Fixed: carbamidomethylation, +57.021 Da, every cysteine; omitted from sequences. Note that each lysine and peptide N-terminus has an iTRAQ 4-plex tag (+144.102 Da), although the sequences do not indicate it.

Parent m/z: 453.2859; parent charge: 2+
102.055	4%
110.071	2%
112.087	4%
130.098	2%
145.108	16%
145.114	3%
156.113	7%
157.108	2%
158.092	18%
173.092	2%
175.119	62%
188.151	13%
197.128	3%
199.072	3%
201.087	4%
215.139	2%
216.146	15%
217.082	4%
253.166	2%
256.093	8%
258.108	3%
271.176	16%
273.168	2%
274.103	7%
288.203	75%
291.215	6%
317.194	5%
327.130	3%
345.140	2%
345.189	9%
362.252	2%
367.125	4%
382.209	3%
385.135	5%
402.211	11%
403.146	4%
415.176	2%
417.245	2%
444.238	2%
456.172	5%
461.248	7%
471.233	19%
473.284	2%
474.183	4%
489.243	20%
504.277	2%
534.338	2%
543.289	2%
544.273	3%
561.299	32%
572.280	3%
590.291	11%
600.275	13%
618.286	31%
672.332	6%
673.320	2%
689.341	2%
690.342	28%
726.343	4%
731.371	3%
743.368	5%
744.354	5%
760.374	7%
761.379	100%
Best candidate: AGVTAAK
Chance of being right: 90%
Competing matches: none found
Elemental formula: C34[13C]6H72N10[15N]2O11; Calculated monoisotopic mass: 904.5586 Da; Mass error: -1.4 ppm; Matched intensity: 9%; Bonds covered: 6 of 6; Precursor neutral mass: 904.557 Da; Stretches of unproven order: none
Peaks accounted for: tag ion (145.108), a1 (188.151), b1 (216.146), b2 (273.168), y1 (291.215), y2 (362.252), b4 (473.284), y4 (534.338)

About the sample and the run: The specimen is from Mus musculus. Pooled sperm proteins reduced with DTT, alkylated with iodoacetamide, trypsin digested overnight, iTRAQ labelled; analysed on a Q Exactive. Sample conditions: material: sperm; itraq mix: Cmtm4 knockout and wild type. Digestion: trypsin. Run on Q Exactive.